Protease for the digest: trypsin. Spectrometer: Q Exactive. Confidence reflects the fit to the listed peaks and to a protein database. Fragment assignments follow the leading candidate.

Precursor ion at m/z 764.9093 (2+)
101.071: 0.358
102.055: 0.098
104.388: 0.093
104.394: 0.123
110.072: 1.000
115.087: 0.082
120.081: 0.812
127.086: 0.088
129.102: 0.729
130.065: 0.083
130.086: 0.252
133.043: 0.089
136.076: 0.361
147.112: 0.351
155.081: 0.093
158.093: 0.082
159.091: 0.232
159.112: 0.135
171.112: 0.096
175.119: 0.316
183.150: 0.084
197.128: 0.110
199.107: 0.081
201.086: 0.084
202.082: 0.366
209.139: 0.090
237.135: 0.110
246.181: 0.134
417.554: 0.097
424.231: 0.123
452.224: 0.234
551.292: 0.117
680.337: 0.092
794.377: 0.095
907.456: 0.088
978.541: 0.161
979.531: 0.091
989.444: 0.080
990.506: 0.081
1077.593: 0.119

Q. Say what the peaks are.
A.
147.112: y1 +K
246.181: y2 +V
1077.593: y9
202.082: b2 +SN
452.224: b4 +LH
551.292: b5 +V
680.337: b6 +E
794.377: b7 +N
907.456: b8 +L
129.102: y1-H2O
130.086: y1-NH3
990.506: b9-H2O
424.231: a4
209.139: int HV-CO
237.135: int HV
101.071: imm Q
102.055: imm E
110.072: imm H
120.081: imm F

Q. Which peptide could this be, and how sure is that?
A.
1. SNLHVENLTQFVK | near certain

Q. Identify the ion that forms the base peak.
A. The peak at m/z 110.072 comes from imm H, that is, the immonium ion of histidine.

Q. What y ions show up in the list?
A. y1, y2 and y9.

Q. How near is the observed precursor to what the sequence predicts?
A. Error -0.3 ppm vs. calculated m/z 764.9095.